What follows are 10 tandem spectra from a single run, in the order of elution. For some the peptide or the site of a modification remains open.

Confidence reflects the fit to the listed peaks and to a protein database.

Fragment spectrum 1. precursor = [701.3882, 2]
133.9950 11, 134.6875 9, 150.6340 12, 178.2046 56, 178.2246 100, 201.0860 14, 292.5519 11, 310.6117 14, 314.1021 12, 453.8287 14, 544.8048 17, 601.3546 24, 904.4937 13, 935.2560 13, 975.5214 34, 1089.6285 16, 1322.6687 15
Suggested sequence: AEIIADKQSGK[+114.0429]K - 0.45 or AEIIADK[+114.0429]QSGKK - 0.25 or AEIIADKQSGKK[+114.0429] - 0.20
Ion assignments (best match): 904.49 y7, 975.52 y8 +A, 544.80 y9(2+) +I, 601.35 y10(2+) +I, 201.09 b2 +AE

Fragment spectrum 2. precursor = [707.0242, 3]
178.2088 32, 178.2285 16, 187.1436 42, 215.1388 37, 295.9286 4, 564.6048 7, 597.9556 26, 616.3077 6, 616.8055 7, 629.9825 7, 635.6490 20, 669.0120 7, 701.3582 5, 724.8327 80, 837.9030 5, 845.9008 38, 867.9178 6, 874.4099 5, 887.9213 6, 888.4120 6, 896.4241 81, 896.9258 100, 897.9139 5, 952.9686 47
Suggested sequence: TLITK[+114.0429]GC[+57.0215]QAEADRAEVSR - 0.90
Chemical formula: C85H147N29O32S; Calculated monoisotopic mass: 2118.0488 Da; Precursor error: +0.9 ppm; Intensity explained: 81%
Ion assignments: 616.31 y11(2+), 724.83 y13(2+) +GC[+57.0215], 845.90 y14(2+) +K[+114.0429], 896.42 y15(2+) +T, 597.96 y15(3+), 952.97 y16(2+) +I, 635.65 y16(3+), 215.14 b2 +TL, 187.14 a2, 616.81 y11(2+) iso1, 896.93 y15(2+) iso1

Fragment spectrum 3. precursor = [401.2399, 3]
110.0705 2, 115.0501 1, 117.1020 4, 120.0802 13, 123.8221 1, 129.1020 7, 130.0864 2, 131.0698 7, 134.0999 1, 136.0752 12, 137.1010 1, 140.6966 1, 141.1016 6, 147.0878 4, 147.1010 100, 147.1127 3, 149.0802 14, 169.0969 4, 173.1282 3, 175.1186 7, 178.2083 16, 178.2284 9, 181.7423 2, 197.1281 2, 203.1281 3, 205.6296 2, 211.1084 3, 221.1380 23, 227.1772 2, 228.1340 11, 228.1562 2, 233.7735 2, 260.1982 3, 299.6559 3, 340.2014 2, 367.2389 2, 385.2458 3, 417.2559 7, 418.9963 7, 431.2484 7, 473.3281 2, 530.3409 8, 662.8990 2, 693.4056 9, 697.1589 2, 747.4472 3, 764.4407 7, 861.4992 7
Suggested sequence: VQLPAYLK[+114.0429]R - 0.99
Chemical formula: C55H92N16O14; Calculated monoisotopic mass: 1200.6979 Da; Precursor error: -0.0 ppm; Intensity explained: 22%
Ion assignments: 175.12 y1 +R, 417.26 y2 +K[+114.0429], 530.34 y3 +L, 693.41 y4 +Y, 764.44 y5 +A, 861.50 y6 +P, 431.25 y6(2+), 228.13 b2 +VQ, 211.11 b2-17, 136.08 imm. Y

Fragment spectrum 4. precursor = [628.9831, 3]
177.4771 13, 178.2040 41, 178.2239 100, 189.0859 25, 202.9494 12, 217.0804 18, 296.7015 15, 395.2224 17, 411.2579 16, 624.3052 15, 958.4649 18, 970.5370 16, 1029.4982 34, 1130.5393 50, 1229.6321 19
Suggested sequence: SEQPTLVTASK[+114.0429]DGYFK - 0.85 or something else - 0.15
Chemical formula: C83H129N21O29; Calculated monoisotopic mass: 1883.9265 Da; Precursor error: +0.5 ppm; Intensity explained: 44%
Ion assignments: 958.46 y7, 1029.50 y8 +A, 1130.54 y9 +T, 1229.63 y10 +V, 217.08 b2 +SE, 189.09 a2, 411.26 internal PTLV

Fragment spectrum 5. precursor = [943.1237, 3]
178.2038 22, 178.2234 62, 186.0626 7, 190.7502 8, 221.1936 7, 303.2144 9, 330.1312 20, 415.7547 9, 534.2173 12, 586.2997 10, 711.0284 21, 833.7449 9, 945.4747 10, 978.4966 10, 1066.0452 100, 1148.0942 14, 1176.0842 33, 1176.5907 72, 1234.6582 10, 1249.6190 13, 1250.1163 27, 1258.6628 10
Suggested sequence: DDVFGYPQQFEDKPALSK[+114.0429]TEDRK - 0.70 or DDVFGYPQQFEDK[+114.0429]PALSKTEDRK - 0.20
Ion assignments (best match): 303.21 y2 +RK, 1258.66 y10, 1066.05 y17(2+), 1176.08 y19(2+) +GY, 1249.62 y20(2+) +F, 330.13 b3 +DDV, 534.22 b5 +FG, 1176.59 y19(2+) iso1, 1250.12 y20(2+) iso1

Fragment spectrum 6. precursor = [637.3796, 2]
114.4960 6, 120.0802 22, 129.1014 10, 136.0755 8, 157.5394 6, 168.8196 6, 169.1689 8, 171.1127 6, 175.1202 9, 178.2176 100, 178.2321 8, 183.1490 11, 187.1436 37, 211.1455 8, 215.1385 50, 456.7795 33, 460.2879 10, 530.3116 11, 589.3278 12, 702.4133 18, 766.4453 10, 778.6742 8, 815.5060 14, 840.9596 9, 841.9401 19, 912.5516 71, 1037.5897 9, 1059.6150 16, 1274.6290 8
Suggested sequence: TLFPLIEAK[+114.0429]K - 0.95
Chemical formula: C60H100N14O16; Calculated monoisotopic mass: 1272.7442 Da; Precursor error: +0.4 ppm; Intensity explained: 61%
Ion assignments: 460.29 y3 +AK[+114.0429]K, 589.33 y4 +E, 702.41 y5 +I, 815.51 y6 +L, 912.55 y7 +P, 456.78 y7(2+), 1059.62 y8 +F, 530.31 y8(2+), 215.14 b2 +TL, 129.10 y1-18, 187.14 a2, 183.15 internal PL-28, 211.15 internal PL, 766.45 internal PLIEAK[+114.0429], 120.08 imm. F

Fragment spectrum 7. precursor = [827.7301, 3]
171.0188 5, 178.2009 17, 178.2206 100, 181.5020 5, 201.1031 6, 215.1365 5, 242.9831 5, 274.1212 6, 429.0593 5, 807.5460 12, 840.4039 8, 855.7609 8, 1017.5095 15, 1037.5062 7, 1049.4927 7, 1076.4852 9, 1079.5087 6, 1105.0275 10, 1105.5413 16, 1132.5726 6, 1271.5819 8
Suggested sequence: LC[+57.0215]SSPVSMVHLADMLSFC[+57.0215]GK[+114.0429]K - 0.55 or something else - 0.45
Ion assignments: 840.40 y6, 1017.51 y17(2+), 274.12 b2 +LC[+57.0215]

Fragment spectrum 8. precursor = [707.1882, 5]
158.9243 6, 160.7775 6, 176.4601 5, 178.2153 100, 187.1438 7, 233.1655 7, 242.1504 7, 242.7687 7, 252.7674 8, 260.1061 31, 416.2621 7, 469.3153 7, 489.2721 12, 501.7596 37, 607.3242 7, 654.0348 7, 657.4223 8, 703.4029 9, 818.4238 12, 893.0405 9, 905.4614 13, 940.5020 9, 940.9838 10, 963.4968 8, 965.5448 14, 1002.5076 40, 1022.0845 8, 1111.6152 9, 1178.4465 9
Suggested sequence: LRGGMQIFVK[+114.0429]TLTGKTITLEVEPSDTIENVK - 0.35 or LRGGMQIFVKTLTGK[+114.0429]TITLEVEPSDTIENVK - 0.25 or something else - 0.40
Ion assignments (best match): 489.27 y4, 703.40 y6 +TI, 818.42 y7 +D, 905.46 y8 +S, 1002.51 y9 +P, 501.76 y9(2+), 1022.08 b18-17(2+)

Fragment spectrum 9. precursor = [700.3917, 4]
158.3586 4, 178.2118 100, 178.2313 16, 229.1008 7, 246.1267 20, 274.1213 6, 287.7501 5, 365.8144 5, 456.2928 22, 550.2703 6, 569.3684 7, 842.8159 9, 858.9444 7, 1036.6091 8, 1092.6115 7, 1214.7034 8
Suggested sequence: C[+57.0215]LPMILDNK[+114.0429]LSHPLLEQLLPALR - 0.60 or something else - 0.40
Ion assignments: 456.29 y4, 569.37 y5 +L, 1092.61 y18(2+), 1214.70 y20(2+) +MI, 274.12 b2 +C[+57.0215]L, 246.13 a2

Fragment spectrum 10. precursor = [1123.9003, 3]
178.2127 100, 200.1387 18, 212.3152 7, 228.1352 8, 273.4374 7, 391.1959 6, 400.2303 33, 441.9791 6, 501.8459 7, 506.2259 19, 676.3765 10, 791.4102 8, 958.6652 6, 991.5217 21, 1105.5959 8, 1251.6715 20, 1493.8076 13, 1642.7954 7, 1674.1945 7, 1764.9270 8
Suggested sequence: NLYDIGEQLDSEDLASLK[+114.0429]FLSLDYIPQR - 0.90
Chemical formula: C150H233N37O51; Calculated monoisotopic mass: 3368.6776 Da; Precursor error: +0.4 ppm; Intensity explained: 49%
Ion assignments: 400.23 y3 +PQR, 676.38 y5 +YI, 791.41 y6 +D, 991.52 y8 +SL, 1251.67 y10 +FL, 1493.81 y11 +K[+114.0429], 228.14 b2 +NL, 391.20 b3 +Y, 506.23 b4 +D, 200.14 a2

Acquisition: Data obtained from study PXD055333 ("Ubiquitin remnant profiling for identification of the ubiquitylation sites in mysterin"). The sample under study is from Homo sapiens. The sample was digested using trypsin. Precursors were fragmented using HCD; instrument: Orbitrap Fusion Lumos.